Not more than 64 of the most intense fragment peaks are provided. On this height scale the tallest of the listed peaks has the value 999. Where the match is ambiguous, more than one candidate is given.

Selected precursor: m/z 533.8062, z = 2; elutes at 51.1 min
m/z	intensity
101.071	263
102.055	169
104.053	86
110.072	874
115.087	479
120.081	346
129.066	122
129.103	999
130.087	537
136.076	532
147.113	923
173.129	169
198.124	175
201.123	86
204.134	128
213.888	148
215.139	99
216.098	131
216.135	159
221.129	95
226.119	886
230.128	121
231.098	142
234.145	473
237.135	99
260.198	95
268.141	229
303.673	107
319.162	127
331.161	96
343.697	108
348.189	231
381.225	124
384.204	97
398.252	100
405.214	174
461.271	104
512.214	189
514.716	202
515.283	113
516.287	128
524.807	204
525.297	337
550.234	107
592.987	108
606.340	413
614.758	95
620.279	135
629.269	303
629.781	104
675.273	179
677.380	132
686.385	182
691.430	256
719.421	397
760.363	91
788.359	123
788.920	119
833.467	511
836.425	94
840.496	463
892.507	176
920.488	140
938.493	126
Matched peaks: 101.07 = imm Q | 129.10 = y1-H2O | 130.09 = y1-NH3 | 147.11 = y1 | 216.14 = y2-H2O | 234.15 = y2 | 268.14 = b2 | 303.67 = b5^2 | 331.16 = y3-NH3 | 343.70 = y6^2 | 348.19 = y3 | 381.23 = b3 | 461.27 = y4 | 525.30 = precursor-NH3^2 | 606.34 = b5 | 686.39 = y6 | 691.43 = a6 | 719.42 = b6 | 833.47 = b7 | 892.51 = a8 | 920.49 = b8
Putative IDs: {"[Gln->pyro-Glu]-QRLPQLNSK": 0.99}
PTMs: cyclisation to pyroglutamate on the N-terminus
Molecular formula: C46H79N15O14
Monoisotopic mass: 1065.5931 Da
Precursor mass error: +4.5 ppm
Backbone bonds with an ion: 6 of 8
Species: Mus musculus

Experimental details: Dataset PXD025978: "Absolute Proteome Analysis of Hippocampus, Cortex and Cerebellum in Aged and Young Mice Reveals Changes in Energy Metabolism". Origin (species): Mus musculus. Conditions of this sample: strain: C57BL/10J; extract: SDS lysate, MED FASP LysC and trypsin digest. Peptides were generated by digestion with trypsin. MS/MS on Q Exactive HF, fragmentation by HCD.